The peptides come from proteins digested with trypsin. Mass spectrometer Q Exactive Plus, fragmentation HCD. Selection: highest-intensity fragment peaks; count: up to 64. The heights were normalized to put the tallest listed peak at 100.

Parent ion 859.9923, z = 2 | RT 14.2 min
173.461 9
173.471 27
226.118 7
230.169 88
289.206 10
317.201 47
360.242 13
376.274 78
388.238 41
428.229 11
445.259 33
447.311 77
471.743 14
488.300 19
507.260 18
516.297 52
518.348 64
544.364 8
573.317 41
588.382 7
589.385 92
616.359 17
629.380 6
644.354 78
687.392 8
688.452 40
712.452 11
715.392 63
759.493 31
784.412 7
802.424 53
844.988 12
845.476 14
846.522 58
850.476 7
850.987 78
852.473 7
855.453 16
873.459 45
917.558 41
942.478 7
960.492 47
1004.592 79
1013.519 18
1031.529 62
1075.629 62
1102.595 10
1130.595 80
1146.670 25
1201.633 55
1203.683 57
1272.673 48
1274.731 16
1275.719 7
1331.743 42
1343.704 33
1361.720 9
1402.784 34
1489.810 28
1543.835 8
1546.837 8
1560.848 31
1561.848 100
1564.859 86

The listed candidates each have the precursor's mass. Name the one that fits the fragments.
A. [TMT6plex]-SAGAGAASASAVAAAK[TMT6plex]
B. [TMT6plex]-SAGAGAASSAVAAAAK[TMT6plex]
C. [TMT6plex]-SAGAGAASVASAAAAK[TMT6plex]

[TMT6plex]-SAGAGAASASAVAAAK[TMT6plex], candidate A.

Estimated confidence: 99%
Annotation:
y4	589.385
cleaved tag	230.169
b12	1130.595
y9	1004.592
y1	376.274
parent-H2O^2	850.987
b6	644.354
y2	447.311
y3	518.348
b7	715.392
y10	1075.629
b11	1031.529
y7	846.522
y12	1203.683
b13	1201.633
b8	802.424
b4	516.297
b14	1272.673
b1	317.201
b10	960.492
b9	873.459
y14	1331.743
y8	917.558
b2	388.238
b5	573.317
y5	688.452
y15	1402.784
b3	445.259
b15	1343.704
y6	759.493
y11	1146.670
a4	488.300
b11-H2O	1013.519
a6	616.359
y13	1274.731
b9-H2O	855.453
a2	360.242
a12	1102.595
a1	289.206
a7	687.392
b8-H2O	784.412
b10-H2O	942.478